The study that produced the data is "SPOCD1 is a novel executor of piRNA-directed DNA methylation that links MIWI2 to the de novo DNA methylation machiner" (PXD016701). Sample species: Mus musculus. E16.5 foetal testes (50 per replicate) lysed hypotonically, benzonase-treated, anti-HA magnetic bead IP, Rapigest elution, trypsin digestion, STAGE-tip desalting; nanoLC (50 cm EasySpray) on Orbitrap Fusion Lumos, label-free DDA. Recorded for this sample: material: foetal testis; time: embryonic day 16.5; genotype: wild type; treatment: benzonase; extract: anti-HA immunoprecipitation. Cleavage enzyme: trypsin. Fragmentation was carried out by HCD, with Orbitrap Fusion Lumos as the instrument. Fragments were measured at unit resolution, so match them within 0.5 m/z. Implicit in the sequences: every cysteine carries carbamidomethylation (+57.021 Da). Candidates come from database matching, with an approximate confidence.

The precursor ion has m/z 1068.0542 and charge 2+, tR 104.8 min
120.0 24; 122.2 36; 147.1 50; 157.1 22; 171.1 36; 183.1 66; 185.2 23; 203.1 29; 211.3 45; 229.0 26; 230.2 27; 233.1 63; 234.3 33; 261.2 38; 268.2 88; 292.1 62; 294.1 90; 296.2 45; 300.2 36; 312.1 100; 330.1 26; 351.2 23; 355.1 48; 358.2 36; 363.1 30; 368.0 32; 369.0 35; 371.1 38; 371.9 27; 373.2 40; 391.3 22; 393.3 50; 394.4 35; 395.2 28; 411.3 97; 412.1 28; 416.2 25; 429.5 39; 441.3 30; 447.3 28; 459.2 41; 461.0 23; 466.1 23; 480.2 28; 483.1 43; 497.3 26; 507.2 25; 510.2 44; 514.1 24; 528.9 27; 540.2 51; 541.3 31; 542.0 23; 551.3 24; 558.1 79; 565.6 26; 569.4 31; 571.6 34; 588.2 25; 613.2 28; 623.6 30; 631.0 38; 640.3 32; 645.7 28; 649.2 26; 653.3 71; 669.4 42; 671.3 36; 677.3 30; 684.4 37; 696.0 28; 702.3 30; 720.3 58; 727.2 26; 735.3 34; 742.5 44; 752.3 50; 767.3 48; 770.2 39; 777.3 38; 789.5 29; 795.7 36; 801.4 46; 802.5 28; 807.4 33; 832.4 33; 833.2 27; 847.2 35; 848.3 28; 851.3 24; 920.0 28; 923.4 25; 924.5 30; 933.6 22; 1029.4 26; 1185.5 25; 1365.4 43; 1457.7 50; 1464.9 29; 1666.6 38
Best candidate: LFPITVVYQPQEADQTASK, probability 99%
Elemental formula: C97H151N23O31 | Mass error: -0.4 ppm | Bonds covered: 8 of 18 | Organism: Mus musculus | Neutral mass: 2134.094 Da
Peak labels:
y1 147.1
y6 649.2
y7 720.3
y12 1365.4
y13 1464.9
b2 261.2
b3 358.2
b6 671.3
b7 770.2
b8 933.6
y7-H2O 702.3
y10-H2O^2 528.9
y11-NH3 1185.5
b6-H2O 653.3
a2 233.1
a3 330.1
imm F 120.0